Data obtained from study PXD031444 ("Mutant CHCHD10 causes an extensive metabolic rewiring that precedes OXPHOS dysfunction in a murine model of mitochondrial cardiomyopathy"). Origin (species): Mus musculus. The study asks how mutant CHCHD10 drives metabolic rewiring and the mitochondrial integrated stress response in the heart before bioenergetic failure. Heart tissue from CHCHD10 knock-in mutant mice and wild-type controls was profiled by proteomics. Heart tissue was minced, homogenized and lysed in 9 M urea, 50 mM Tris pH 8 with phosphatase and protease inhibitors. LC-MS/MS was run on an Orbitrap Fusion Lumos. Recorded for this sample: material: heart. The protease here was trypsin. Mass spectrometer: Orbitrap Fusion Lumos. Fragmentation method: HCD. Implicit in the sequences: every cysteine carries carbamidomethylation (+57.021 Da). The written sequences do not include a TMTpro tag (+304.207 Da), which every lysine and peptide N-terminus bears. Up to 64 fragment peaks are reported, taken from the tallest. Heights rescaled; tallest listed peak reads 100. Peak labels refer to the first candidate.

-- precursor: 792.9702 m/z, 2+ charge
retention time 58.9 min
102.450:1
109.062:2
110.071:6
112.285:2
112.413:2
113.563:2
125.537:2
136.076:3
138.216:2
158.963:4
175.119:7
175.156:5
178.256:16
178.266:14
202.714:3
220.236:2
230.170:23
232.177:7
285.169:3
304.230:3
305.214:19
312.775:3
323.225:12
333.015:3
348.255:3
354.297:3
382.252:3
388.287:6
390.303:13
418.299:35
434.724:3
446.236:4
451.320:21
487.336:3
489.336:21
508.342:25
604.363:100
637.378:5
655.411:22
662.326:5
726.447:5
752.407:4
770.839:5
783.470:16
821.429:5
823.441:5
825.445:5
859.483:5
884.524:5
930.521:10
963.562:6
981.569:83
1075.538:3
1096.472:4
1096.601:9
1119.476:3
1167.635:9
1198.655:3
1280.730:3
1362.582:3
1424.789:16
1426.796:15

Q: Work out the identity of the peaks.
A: y1 451.320, y2 508.342, y3 655.411, y4 726.447, y5 783.470, y6 884.524, y7 981.569, y8 1096.601, y9 1167.635, b1 418.299, b2 489.336, b3 604.363, b6 859.483, b7 930.521, y7-H2O 963.562, a1 390.303, cleaved tag 305.214

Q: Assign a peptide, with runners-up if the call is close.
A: LADPTGAFGK, probability 99%

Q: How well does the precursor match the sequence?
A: A theoretical m/z of 792.9657 puts the error at +5.7 ppm.